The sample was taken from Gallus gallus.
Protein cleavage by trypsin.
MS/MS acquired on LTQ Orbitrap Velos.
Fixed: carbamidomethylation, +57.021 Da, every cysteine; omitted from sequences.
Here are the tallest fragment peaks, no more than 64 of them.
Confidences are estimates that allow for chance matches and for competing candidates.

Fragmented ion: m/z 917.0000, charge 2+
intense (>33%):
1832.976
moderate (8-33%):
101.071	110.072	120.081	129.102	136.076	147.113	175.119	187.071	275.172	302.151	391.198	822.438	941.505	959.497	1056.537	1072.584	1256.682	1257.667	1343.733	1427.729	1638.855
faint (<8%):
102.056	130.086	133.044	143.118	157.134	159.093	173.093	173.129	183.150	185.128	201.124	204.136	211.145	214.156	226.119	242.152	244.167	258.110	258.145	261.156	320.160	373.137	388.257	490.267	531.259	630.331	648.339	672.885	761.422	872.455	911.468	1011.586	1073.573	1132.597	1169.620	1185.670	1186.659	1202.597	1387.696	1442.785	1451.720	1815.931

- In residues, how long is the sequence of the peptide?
  17 residues long.

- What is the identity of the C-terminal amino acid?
  Lysine [K].

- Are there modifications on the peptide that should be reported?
  No reportable modification.

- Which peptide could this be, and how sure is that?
  ATFAVSAILHPSTYLNK [very high, 99%]

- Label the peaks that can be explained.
  - 110.07: immonium H
- 120.08: immonium F
- 129.10: y1-H2O
- 130.09: y1-NH3
- 136.08: immonium Y
- 147.11: y1
- 157.13: internal AI-CO
- 173.09: b2
- 185.13: internal AI
- 258.15: internal AVS
- 261.16: y2
- 302.15: b3-H2O
- 320.16: b3
- 391.20: b4
- 490.27: b5
- 630.33: b7-H2O
- 648.34: b7
- 761.42: b8
- 822.44: y7
- 959.50: y8
- 1072.58: y9
- 1185.67: y10
- 1343.73: y12

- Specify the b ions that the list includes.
  b2, b3, b4, b5, b7 and b8.

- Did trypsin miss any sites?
  None were missed.

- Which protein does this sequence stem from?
  WD repeat domain 36 (WDR36, A0A8V0YDD9), residues 224 to 240 (other genes whose proteins hold it: 1).